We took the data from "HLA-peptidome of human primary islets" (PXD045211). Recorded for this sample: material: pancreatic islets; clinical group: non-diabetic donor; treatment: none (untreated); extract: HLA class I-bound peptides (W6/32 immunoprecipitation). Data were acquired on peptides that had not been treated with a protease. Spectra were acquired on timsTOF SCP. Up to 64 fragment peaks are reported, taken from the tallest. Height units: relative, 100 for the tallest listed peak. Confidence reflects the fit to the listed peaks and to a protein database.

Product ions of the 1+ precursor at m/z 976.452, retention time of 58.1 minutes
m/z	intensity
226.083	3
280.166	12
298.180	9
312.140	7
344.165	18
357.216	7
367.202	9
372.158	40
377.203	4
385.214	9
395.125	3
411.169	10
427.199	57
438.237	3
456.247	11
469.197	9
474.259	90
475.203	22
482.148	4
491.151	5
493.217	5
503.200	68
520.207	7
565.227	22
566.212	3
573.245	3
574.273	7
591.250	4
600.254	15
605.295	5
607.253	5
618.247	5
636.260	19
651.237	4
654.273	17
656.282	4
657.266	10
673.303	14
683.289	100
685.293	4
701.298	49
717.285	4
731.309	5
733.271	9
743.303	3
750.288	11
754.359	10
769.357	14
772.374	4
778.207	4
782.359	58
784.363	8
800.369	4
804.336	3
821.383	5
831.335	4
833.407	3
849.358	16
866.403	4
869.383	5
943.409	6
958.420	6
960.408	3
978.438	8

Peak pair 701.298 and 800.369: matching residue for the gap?
Peak-to-peak difference 99.071; matches valine (V), residue mass 99.068.

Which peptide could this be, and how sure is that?
[-17.0265]-QPYMPTVSA
Conf.: 99%
Could also be: -

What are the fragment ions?
683.289 → b6-H2O
474.259 → y5
503.200 → b4
782.359 → b7-H2O
701.298 → b6
372.158 → b3
475.203 → a4
344.165 → a3
600.254 → b5
673.303 → a6
280.166 → internal-PTV-H2O
456.247 → y5-H2O
298.180 → internal-PTV
385.214 → internal-PTVS
605.295 → y6
869.383 → b8-H2O
493.217 → internal-YMPT
800.369 → b7
772.374 → a7
377.203 → y4

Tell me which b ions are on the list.
b3, b4, b5, b6 and b7.